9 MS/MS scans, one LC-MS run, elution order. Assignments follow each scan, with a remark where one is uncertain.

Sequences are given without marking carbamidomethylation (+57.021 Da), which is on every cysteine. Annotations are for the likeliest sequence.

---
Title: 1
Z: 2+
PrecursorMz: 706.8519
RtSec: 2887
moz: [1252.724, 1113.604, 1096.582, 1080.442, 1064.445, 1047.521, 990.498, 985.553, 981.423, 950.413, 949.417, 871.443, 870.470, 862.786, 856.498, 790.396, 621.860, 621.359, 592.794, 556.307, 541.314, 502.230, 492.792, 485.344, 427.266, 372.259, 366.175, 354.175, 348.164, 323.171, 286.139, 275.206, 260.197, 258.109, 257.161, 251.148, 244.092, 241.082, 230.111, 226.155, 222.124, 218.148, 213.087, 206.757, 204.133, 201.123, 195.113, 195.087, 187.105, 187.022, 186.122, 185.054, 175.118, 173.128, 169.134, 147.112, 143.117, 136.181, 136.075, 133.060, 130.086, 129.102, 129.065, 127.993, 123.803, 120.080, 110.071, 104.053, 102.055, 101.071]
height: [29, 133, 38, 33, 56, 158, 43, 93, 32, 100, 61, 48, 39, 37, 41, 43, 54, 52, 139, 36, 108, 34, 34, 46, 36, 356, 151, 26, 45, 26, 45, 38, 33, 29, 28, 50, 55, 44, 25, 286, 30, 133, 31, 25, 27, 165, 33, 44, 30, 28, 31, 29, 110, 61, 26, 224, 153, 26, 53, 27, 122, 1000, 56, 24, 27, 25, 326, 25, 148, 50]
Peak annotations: none made
Sequence: no peptide assigned

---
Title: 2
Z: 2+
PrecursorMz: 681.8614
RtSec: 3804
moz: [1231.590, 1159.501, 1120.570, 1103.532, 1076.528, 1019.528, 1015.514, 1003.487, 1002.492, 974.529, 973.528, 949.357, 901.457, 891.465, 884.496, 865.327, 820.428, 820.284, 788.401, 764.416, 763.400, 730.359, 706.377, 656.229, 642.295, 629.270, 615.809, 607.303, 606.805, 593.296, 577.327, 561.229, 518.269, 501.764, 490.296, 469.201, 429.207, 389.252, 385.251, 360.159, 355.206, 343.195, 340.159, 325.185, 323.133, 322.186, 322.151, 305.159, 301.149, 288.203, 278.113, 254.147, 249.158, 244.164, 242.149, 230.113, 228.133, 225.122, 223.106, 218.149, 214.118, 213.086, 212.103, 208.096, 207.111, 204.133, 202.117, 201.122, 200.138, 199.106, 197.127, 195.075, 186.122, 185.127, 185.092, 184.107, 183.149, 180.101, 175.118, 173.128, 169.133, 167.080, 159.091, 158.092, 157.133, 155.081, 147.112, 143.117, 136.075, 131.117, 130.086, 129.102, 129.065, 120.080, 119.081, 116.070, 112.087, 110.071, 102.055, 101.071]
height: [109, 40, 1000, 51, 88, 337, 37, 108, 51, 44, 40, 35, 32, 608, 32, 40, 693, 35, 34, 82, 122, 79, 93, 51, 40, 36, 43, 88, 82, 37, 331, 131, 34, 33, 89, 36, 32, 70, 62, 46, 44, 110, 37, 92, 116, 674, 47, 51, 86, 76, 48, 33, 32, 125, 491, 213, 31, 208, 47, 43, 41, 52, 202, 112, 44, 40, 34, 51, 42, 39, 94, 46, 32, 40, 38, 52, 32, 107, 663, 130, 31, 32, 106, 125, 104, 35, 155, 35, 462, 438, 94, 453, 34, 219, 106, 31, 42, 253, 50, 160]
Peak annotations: {"175.12": "y1 +R", "288.20": "y2 +L", "389.25": "y3 +T", "490.30": "y4 +T", "577.33": "y5 +S", "763.40": "y6 +W", "820.43": "y7 +G", "891.47": "y8 +A", "1019.53": "y9 +Q", "1120.57": "y10 +T", "242.15": "b2 +IQ", "343.20": "b3 +T", "158.09": "y1-17", "1002.49": "y9-17", "1231.59": "y11-17", "615.81": "y11-18^2", "225.12": "b2-17", "325.19": "b3-18", "129.07": "internal AG", "202.12": "internal QT-28", "212.10": "internal QT-18", "230.11": "internal QT", "301.15": "internal TQA", "429.21": "internal QTQA", "101.07": "imm Q", "112.09": "imm R-17", "159.09": "imm W", "1003.49": "y9-17 iso1"}
Sequence: IQTQAGWSTTLR isolated at M+1, probability 0.90

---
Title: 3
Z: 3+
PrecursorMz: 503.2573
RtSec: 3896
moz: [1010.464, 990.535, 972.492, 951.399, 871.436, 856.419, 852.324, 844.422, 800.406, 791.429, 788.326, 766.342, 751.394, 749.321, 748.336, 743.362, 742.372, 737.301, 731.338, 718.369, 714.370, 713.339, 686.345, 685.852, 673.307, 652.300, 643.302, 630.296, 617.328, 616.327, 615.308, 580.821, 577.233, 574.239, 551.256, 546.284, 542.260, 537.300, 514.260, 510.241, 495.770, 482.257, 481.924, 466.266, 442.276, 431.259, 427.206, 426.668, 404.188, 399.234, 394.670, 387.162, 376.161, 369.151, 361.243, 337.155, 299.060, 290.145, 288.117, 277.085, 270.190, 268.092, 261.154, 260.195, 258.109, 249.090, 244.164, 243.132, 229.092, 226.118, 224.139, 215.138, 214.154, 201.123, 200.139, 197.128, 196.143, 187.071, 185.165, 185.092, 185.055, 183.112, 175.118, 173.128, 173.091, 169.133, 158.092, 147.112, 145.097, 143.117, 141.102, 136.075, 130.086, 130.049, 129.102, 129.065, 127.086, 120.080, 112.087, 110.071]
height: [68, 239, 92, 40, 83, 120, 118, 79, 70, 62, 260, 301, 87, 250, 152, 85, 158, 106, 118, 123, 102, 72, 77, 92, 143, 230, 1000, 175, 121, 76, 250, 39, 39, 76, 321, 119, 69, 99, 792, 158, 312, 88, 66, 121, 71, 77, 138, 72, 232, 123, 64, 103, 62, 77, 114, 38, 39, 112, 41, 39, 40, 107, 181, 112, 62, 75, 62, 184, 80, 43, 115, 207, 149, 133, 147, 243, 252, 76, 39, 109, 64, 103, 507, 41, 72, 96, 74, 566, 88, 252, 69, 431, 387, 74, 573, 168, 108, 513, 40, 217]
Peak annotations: {"147.11": "y1 +K", "244.16": "y2 +P", "630.30": "y5 +CPE", "743.36": "y6 +L", "187.07": "b2 +EG", "288.12": "b3 +T", "652.30": "b6 +VQH", "129.10": "y1-18", "130.09": "y1-17", "110.07": "imm H"}
Sequence: EGTVQHLLCPEPK, probability 0.45 or M[Oxidation]EAGLPNRFDTLK, probability 0.25 or something unlisted, probability 0.30
Looks chimeric with: QILEAVDYM[Oxidation]HDR [z=3] - y1 175.12, y2 290.15, y3 427.21, y4 574.24, y5 737.30, y6 852.32, y7 951.40

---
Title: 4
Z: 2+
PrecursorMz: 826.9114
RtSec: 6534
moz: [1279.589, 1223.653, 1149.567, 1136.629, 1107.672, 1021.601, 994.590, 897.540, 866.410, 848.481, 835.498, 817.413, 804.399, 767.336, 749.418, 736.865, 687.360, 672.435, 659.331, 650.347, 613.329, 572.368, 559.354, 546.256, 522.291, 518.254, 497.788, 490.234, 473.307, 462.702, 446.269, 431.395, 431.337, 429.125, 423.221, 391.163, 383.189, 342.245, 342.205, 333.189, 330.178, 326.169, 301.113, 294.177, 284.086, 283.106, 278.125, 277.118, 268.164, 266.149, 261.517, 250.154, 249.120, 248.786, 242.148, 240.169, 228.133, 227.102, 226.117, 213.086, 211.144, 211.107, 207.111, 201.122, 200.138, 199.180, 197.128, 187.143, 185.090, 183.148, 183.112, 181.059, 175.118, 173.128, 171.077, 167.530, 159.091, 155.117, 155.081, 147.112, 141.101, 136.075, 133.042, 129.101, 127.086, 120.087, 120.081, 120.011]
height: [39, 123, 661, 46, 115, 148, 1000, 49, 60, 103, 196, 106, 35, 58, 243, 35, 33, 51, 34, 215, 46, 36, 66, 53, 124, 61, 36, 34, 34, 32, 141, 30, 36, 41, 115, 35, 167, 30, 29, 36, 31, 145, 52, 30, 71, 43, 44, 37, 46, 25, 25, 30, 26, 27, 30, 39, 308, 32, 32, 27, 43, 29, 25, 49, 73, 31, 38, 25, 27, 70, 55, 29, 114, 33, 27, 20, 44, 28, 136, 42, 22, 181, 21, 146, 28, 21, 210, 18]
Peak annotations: {"175.12": "y1 +R", "333.19": "y3 +TG", "446.27": "y4 +L", "559.35": "y5 +I", "672.44": "y6 +I", "835.50": "y7 +Y", "1021.60": "y9 +SV", "1136.63": "y10 +D", "1223.65": "y11 +S", "301.11": "b3 +QGD", "283.11": "b3-18", "284.09": "b3-17", "817.41": "p-18^2", "136.08": "imm Y"}
Sequence: QGDQSDSVYIILTGR isolated at M+1, probability 0.90

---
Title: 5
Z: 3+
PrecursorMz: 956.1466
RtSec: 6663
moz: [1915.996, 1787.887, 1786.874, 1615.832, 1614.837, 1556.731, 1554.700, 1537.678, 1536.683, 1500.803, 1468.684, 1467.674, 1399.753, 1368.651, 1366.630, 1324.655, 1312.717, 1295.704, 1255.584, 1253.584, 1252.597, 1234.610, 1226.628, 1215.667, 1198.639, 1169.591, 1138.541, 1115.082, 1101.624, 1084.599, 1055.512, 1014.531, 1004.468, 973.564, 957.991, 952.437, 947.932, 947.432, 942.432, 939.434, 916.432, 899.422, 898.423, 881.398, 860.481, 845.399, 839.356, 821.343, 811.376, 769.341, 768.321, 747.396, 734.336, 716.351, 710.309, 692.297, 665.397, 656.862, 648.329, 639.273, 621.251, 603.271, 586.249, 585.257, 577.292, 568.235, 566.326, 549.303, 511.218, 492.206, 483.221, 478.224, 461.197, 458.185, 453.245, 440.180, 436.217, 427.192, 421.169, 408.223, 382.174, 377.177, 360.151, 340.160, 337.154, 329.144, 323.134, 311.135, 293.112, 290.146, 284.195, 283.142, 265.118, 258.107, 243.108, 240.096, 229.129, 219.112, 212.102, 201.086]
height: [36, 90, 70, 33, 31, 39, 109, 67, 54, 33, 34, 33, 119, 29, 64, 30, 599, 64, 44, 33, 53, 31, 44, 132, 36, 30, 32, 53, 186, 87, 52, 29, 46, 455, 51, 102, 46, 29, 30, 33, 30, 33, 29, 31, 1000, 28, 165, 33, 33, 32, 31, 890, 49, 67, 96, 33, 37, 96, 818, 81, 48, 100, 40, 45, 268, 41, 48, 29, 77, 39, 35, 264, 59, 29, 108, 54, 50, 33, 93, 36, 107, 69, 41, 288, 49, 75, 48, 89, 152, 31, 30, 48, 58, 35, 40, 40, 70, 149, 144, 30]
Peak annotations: none made
Sequence: no reliable match

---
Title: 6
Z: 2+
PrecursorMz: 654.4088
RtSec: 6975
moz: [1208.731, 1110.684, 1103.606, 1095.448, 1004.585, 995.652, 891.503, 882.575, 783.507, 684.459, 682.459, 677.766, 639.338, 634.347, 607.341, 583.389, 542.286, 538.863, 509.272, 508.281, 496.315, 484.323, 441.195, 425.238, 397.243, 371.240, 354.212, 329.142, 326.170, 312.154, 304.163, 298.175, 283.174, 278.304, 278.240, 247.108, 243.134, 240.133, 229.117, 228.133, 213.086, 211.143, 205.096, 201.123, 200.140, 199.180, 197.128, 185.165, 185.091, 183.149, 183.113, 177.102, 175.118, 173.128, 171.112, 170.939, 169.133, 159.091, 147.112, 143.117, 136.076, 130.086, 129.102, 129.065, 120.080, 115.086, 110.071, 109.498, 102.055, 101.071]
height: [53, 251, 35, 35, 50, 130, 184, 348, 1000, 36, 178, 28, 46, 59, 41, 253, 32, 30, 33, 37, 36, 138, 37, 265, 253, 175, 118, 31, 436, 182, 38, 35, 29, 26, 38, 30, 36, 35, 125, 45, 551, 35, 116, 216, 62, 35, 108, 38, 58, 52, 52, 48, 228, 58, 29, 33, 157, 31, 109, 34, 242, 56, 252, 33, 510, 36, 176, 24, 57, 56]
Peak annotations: none made
Sequence: unidentified

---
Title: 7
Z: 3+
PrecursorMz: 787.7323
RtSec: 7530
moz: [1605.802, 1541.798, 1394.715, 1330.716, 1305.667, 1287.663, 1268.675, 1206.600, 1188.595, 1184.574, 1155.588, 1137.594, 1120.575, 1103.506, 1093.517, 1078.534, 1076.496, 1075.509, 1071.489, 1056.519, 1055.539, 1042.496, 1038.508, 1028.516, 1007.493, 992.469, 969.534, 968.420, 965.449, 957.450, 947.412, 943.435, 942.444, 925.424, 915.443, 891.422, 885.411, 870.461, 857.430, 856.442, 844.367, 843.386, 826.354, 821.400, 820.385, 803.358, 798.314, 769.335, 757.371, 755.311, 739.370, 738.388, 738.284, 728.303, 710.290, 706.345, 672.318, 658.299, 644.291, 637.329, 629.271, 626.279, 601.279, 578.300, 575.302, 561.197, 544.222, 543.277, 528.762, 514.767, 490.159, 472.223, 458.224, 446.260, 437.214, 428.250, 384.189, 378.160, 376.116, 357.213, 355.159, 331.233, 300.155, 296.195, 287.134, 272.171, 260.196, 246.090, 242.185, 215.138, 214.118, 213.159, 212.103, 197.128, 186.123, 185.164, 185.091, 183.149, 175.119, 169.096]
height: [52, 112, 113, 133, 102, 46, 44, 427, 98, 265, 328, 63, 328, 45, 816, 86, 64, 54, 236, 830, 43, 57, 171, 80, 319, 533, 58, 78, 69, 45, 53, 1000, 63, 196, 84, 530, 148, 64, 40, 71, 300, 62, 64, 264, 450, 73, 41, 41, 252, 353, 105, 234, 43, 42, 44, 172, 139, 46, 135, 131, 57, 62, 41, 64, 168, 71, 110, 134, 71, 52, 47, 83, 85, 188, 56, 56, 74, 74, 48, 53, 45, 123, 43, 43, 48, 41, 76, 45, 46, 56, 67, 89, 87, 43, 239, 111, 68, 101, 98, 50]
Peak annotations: none made
Sequence: no confident match

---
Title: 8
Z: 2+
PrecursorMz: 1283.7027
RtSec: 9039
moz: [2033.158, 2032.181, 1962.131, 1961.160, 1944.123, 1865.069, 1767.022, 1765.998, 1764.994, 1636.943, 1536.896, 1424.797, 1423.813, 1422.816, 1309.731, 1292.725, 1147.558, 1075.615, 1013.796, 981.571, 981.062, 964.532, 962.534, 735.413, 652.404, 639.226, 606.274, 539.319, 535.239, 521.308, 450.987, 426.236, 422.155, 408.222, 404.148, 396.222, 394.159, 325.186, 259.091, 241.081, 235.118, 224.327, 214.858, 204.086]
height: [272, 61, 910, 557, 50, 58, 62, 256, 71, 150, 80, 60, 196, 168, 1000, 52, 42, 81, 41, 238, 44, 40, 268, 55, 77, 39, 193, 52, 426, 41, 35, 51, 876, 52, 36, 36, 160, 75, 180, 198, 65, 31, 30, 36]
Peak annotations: none made
Sequence: no confident match

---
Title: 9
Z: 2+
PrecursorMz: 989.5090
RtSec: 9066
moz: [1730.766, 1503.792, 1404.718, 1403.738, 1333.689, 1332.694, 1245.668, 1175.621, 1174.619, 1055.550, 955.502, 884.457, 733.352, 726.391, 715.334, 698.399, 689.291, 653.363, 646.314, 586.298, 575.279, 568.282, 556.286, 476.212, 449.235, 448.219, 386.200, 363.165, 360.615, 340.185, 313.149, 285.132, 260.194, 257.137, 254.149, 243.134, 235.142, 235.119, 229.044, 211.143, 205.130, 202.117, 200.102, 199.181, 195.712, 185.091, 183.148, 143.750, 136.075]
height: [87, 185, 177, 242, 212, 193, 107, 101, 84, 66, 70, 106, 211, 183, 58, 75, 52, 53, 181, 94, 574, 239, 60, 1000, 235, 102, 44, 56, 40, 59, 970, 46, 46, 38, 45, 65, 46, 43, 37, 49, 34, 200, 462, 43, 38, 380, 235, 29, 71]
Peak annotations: none made
Sequence: no confident match

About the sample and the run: Sample origin: Mytilus edulis. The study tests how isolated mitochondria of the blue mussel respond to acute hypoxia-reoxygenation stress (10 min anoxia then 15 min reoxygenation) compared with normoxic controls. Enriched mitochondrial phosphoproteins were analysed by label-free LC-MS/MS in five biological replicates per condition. Sample details: material: digestive gland mitochondria; extract: phosphoprotein enrichment; treatment: normoxic control. Proteins were cut into peptides with trypsin. The experiment used Q Exactive as its mass spectrometer.